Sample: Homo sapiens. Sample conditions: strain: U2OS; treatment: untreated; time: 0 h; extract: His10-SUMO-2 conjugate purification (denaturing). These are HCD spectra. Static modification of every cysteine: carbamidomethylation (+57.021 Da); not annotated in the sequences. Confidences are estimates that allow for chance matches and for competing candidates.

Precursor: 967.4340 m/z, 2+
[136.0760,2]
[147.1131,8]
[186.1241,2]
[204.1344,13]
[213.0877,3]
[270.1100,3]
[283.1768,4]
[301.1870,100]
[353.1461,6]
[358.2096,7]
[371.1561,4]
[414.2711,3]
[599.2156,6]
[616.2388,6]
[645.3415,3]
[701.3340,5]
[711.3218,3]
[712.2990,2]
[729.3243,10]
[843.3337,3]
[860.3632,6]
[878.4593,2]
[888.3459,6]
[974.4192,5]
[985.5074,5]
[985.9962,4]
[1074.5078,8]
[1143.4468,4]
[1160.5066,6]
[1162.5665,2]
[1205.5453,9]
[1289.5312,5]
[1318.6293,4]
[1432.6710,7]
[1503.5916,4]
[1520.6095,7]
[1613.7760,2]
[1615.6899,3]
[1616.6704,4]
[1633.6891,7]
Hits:
- PDGTMNLMNWECAIPGK (confidence 99%)
Formula: C82H128N22O26S3
Bond coverage: 13 of 16
From protein: SUMO-conjugating enzyme UBC9 (UBE2I, P63279)
Location: 32-48
Species: Homo sapiens
Marked peaks:
[136.0760,2] [?]
[147.1131,8] [y1]
[186.1241,2] [y2-18]
[204.1344,13] [y2]
[213.0877,3] [b2]
[270.1100,3] [b3]
[283.1768,4] [y3-18]
[301.1870,100] [y3]
[353.1461,6] [b4-18]
[358.2096,7] [?]
[371.1561,4] [b4]
[414.2711,3] [y4]
[599.2156,6] [b6-17]
[616.2388,6] [b6]
[645.3415,3] [y6]
[701.3340,5] [a7]
[711.3218,3] [b7-18]
[712.2990,2] [b7-17]
[729.3243,10] [b7]
[843.3337,3] [b8-17]
[860.3632,6] [b8]
[878.4593,2] [?]
[888.3459,6] [?]
[974.4192,5] [b9]
[985.5074,5] [?]
[985.9962,4] [?]
[1074.5078,8] [y9]
[1143.4468,4] [?]
[1160.5066,6] [?]
[1162.5665,2] [?]
[1205.5453,9] [y10]
[1289.5312,5] [b11]
[1318.6293,4] [y11]
[1432.6710,7] [y12]
[1503.5916,4] [?]
[1520.6095,7] [b13]
[1613.7760,2] [?]
[1615.6899,3] [b14-18]
[1616.6704,4] [b14-17]
[1633.6891,7] [b14]